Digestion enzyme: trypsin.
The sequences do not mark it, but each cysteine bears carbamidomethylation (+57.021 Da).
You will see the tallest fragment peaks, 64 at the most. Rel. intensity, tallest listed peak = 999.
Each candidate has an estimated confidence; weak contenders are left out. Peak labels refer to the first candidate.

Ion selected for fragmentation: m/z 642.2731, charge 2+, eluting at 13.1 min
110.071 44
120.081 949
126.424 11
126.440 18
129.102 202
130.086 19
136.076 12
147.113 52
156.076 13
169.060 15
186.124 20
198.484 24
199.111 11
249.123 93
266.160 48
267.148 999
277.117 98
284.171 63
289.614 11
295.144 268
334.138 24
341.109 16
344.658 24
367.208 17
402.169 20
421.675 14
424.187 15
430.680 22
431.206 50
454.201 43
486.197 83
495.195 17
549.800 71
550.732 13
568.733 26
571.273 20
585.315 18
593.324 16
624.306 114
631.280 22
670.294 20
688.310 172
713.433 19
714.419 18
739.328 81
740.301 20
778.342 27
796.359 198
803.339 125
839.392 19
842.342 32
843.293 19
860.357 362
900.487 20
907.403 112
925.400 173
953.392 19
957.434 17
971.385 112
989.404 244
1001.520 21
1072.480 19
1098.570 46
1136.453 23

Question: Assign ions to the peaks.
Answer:
267.148 → a2
120.081 → imm(F)
860.357 → y8
295.144 → b2
989.404 → y9
129.102 → y1-H2O
796.359 → y8-CH4SO
925.400 → y9-CH4SO
688.310 → y6
803.339 → y7
624.306 → y6-CH4SO
971.385 → y9-H2O
277.117 → int FE
249.123 → int FE-CO
486.197 → y9-H2O++
284.171 → y2
147.113 → y1
431.206 → y3
266.160 → y2-H2O
110.071 → imm(H)
842.342 → y8-H2O
568.733 → y10++
344.658 → y6++
334.138 → int FEG
1136.453 → y10
631.280 → y5
430.680 → y8++
670.294 → y6-H2O
402.169 → y7++
130.086 → y1-NH3
367.208 → y3-CH4SO
495.195 → y9++
424.187 → b3
421.675 → y8-H2O++

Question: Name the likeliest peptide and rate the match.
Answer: FFEGN[Deamidated]GAEM[Oxidation]HK (confidence 0.99)